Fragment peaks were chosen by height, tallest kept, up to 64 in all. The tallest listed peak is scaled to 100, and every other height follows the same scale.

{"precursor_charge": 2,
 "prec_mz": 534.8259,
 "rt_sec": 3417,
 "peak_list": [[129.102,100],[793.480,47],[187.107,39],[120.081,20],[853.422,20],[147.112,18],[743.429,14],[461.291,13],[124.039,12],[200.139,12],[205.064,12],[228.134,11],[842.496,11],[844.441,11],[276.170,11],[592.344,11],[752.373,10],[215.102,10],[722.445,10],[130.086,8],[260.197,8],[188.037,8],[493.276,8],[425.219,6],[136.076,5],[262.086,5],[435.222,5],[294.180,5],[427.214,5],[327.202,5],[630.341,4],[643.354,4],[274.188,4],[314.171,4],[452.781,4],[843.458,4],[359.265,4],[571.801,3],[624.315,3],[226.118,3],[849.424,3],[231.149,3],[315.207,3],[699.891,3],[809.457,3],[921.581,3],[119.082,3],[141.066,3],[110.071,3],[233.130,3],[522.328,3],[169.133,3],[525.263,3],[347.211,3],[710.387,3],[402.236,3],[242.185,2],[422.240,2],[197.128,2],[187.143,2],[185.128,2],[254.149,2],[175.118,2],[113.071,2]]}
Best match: FKASIYVLK
ID confidence: very strong
Lower-ranked matches: nothing close
Modifications: none; Elemental formula: C53H85N11O12; Theoretical neutral mass: 1067.6379 Da; Intensity explained: 48%; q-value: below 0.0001
Peak identities: immonium F = 120.081, y1-H2O = 129.102, y1-NH3 = 130.086, immonium Y = 136.076, y1 = 147.112, y2-H2O = 242.185, y2 = 260.197, b2 = 276.170, b3 = 347.211, y3 = 359.265, int. ASIY = 435.222, y8-NH3^2 = 452.781, y8^2 = 461.291, y4 = 522.328, b6 = 710.387, y6 = 722.445, y7 = 793.480, b7 = 809.457, y8 = 921.581
Likely also present: DVTC[Carbamidomethyl]VAQFK [z=2] - b2 = 215.102, y2 = 294.180, y3 = 422.240, y4 = 493.276, y5 = 592.344, y6 = 752.373, y7 = 853.422

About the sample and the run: Digestion: trypsin. Instrument used: Orbitrap Exploris 480. Fragmentation used: HCD.